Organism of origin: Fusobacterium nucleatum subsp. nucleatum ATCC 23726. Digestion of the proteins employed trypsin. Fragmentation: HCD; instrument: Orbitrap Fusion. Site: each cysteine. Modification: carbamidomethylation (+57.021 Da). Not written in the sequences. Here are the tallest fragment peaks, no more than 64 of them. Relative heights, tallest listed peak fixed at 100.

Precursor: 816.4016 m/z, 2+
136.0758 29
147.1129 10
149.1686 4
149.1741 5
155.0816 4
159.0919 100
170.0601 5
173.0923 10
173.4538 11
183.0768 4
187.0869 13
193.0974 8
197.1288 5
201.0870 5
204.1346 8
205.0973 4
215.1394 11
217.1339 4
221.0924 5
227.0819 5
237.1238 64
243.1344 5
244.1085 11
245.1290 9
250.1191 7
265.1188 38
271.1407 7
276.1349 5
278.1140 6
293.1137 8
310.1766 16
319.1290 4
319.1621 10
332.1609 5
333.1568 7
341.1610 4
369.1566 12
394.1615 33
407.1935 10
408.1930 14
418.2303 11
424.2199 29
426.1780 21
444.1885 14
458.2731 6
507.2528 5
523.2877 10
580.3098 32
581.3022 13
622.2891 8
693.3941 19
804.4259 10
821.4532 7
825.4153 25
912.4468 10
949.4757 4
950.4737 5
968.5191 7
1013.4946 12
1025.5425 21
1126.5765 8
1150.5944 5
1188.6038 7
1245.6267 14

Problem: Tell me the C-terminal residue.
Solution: K, lysine.

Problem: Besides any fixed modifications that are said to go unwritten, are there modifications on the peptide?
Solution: No modifications to list.

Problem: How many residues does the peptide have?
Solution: The peptide is 14 residues long.

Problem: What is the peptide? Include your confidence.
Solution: EAWGYGFQLGVNYK
ID confidence: fairly high, 90%

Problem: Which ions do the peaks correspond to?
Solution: immonium W (159.09); y5 (580.31); immonium Y (136.08); y3 (424.22); y9 (1025.54); b4-H2O (426.18); y6 (693.39); y2 (310.18); b4 (444.19); y11 (1245.63); b3-H2O (369.16); internal WG (244.11); a2 (173.09); y3-NH3 (407.19); y4 (523.29); y7-NH3 (804.43); y1 (147.11); internal GY-CO (193.10); y7 (821.45); internal GVN (271.14); y10 (1188.60); internal NY-CO (250.12); internal GFQ (333.16); y8 (968.52); internal NY (278.11); internal GY (221.09); b2 (201.09); internal FQ (276.13); internal GF (205.10); b2-H2O (183.08)

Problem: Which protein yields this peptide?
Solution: Outer membrane protein transport protein, Ompp1/FadL/TodX family (HMPREF0397_0080, D5RA45), residues 261 to 274.

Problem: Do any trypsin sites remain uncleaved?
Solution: None were missed.

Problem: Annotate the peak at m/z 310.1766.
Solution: The signal at m/z 310.1766 is annotated y2: the last 2 residues (YK), charge 1+.